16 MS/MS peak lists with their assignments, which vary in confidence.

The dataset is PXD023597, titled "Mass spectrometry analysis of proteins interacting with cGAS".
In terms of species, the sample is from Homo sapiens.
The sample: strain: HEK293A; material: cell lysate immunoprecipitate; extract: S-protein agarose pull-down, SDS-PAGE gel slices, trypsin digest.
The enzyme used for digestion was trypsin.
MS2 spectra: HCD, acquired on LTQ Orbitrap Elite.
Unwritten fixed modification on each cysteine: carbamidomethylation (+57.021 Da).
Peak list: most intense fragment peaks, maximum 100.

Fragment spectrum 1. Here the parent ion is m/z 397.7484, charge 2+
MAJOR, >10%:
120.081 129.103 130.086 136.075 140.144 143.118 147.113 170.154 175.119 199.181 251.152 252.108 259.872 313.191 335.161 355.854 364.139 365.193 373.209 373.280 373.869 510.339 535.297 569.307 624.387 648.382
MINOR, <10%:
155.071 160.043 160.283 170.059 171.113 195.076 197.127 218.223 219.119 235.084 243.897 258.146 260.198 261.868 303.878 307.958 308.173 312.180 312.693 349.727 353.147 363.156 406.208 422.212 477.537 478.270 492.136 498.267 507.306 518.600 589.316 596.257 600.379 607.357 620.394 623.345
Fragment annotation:
mz,ion
147.113,y1
260.198,y2
373.280,y3
510.339,y4
624.387,y5
312.693,y5^2
171.113,b2
422.212,b4
535.297,b5
648.382,b6
129.103,y1-18
130.086,y1-17
607.357,y5-17
143.118,a2
507.306,a5
365.193,internal INH
Ranked matches:
#1 GINHLLK, 75%

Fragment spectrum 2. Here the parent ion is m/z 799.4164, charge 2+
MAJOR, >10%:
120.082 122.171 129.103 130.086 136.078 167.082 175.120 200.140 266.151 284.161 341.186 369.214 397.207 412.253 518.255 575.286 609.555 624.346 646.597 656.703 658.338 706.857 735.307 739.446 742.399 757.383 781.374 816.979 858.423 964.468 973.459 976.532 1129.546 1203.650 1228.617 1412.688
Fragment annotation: none made
Ranked matches: no reliable match

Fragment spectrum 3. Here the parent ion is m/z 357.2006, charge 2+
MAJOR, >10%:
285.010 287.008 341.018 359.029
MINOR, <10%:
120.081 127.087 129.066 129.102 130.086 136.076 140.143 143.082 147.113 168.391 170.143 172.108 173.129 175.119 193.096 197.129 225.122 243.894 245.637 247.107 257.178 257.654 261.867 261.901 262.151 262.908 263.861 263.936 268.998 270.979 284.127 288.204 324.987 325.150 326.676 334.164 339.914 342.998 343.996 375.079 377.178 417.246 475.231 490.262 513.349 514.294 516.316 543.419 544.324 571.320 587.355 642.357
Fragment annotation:
mz,ion
175.119,y1
288.204,y2
417.246,y3
514.294,y4
257.654,y4^2
571.320,y5
642.357,y6
143.082,b2
172.108,a3
Ranked matches:
#1 AAGPELR, 85%
Modifications: none
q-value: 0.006

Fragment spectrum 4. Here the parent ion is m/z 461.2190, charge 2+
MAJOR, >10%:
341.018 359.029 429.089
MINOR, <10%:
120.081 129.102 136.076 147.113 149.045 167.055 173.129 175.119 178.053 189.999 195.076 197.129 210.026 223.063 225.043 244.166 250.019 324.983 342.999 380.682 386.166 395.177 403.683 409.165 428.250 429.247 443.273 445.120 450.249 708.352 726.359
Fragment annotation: none made
Ranked matches: no confident match

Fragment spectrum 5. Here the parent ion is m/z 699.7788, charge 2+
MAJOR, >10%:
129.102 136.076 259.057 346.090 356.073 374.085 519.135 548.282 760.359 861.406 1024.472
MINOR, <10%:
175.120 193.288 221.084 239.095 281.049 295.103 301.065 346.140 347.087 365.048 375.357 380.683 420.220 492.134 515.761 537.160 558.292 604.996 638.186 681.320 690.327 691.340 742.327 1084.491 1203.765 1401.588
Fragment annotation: none made
Ranked matches: no confident match

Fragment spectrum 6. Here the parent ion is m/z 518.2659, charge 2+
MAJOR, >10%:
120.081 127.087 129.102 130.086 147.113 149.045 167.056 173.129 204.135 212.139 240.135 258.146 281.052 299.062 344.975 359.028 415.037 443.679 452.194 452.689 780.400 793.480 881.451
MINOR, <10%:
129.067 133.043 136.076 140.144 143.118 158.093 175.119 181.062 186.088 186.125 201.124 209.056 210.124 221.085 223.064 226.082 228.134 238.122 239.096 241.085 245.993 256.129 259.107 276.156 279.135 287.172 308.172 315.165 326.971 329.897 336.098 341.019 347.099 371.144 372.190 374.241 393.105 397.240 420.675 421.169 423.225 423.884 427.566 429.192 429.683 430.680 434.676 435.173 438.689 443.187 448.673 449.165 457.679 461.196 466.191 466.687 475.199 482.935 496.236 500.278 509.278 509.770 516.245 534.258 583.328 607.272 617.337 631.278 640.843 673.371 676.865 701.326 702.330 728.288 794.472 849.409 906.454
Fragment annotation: none made
Ranked matches: unknown

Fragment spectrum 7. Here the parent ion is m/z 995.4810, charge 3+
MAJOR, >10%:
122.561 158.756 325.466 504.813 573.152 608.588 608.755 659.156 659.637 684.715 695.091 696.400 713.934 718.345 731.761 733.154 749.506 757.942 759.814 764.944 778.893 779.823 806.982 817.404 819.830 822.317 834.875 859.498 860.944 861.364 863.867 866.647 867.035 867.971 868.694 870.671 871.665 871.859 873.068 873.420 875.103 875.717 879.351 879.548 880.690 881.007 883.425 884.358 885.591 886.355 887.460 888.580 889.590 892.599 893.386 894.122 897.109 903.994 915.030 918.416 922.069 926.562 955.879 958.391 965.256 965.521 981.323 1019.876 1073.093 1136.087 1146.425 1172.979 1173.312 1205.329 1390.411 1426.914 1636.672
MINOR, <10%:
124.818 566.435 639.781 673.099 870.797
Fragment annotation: none made
Ranked matches: unassigned

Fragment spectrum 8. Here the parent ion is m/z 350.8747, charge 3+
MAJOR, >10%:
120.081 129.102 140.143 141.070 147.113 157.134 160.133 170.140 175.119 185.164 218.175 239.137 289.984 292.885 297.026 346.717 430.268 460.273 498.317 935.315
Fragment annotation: none made
Ranked matches: no reliable match

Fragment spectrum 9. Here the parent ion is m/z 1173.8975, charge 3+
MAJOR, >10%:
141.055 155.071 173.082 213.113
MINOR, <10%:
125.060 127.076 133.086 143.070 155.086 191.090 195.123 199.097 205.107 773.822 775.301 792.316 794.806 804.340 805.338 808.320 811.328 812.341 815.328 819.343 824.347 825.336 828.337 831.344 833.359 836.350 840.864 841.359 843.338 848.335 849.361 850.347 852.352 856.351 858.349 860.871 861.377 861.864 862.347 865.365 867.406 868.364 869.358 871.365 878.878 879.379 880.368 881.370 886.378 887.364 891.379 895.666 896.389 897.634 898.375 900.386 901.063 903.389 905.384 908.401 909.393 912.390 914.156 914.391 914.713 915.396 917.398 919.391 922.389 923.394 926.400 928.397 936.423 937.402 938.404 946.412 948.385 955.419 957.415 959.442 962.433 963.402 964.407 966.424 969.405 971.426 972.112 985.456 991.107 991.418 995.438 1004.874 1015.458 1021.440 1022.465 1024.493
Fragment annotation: none made
Ranked matches: unidentified

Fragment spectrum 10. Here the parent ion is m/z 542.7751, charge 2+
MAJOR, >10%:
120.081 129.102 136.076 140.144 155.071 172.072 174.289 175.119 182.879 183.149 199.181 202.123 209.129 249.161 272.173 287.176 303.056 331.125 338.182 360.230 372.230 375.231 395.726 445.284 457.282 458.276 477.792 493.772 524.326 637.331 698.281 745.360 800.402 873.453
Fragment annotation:
mz,ion
175.119,y1
338.182,y2
637.331,y5
800.402,y6
172.072,b2
136.076,Y immonium
Ranked matches:
#1 GNIYLADYR, 85%
Modifications: none
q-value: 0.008

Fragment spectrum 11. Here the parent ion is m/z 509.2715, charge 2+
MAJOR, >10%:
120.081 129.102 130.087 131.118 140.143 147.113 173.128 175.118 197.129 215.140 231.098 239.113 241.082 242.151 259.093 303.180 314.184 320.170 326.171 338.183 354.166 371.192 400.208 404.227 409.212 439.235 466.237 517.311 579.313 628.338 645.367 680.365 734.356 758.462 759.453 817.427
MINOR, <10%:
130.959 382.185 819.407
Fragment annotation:
mz,ion
147.113,y1
466.237,y4
579.313,y5
680.365,y6
817.427,y7
409.212,y7^2
338.183,b3
439.235,b4
129.102,y1-18
130.087,y1-17
400.208,y7-18^2
320.170,b3-18
173.128,a2
120.081,F immonium
Ranked matches:
#1 SLHTLFGDK, 90%
Modifications: none
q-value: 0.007

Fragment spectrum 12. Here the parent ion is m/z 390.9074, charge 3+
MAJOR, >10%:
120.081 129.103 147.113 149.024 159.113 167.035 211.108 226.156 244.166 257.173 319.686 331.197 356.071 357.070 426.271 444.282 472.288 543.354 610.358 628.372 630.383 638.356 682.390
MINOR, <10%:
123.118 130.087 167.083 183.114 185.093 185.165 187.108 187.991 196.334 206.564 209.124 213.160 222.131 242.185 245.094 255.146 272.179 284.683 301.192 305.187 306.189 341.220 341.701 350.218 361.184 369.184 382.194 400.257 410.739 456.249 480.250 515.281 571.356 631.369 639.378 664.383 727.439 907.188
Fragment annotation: none made
Ranked matches: not identified

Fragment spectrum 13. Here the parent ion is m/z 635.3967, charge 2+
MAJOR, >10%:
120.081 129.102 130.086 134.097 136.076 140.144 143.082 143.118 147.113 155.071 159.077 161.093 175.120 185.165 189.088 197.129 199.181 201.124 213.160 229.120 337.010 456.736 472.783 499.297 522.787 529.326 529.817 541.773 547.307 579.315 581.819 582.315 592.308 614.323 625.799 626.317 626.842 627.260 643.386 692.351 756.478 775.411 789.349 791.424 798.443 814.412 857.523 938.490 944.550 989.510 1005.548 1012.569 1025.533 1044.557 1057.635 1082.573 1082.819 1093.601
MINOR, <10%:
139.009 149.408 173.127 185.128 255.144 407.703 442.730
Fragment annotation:
mz,ion
147.113,y1
643.386,y6
756.478,y7
857.523,y8
944.550,y9
472.783,y9^2
1057.635,y10
529.326,y10^2
213.160,b2
129.102,y1-18
130.086,y1-17
185.165,a2
Ranked matches:
#1 LVLSTLSGRPVK, 90%
Modifications: none
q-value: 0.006

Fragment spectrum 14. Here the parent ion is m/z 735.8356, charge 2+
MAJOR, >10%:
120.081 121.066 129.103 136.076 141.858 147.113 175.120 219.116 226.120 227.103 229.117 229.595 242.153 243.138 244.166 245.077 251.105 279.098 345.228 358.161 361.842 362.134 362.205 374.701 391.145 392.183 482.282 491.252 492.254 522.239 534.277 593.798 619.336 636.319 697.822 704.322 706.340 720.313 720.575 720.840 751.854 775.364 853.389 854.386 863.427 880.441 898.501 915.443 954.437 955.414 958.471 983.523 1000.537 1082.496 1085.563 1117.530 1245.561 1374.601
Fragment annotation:
mz,ion
175.120,y1
853.389,y6
954.437,y7
1082.496,y8
1245.561,y9
226.120,b2
120.081,F immonium
136.076,Y immonium
854.386,y6 13C
Ranked matches:
#1 PQYQTWEEFSR, 85%
Modifications: none
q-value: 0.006

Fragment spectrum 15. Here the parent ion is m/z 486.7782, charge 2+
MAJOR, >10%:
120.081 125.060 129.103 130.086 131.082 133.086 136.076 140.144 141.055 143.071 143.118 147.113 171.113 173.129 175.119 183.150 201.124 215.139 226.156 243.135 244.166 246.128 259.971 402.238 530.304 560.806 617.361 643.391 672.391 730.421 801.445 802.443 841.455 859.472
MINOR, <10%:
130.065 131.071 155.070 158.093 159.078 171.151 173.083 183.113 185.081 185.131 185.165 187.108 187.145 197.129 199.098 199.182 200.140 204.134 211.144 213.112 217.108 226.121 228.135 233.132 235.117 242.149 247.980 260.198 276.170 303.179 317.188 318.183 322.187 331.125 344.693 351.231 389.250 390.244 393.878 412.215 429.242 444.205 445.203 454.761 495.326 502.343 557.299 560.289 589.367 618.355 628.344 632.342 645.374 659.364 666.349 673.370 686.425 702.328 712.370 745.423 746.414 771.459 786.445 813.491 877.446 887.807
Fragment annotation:
mz,ion
175.119,y1
303.179,y2
530.304,y4
643.391,y5
730.421,y6
859.472,y7
243.135,b2
557.299,b5
158.093,y1-17
841.455,y7-18
215.139,a2
Ranked matches:
#1 LESLNIQR, 95%
Modifications: none
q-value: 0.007

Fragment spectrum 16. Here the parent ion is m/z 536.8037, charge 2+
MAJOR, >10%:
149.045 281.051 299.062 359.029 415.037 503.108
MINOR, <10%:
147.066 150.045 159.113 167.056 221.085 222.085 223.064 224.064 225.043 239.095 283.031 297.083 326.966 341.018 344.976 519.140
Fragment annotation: none made
Ranked matches: no peptide assigned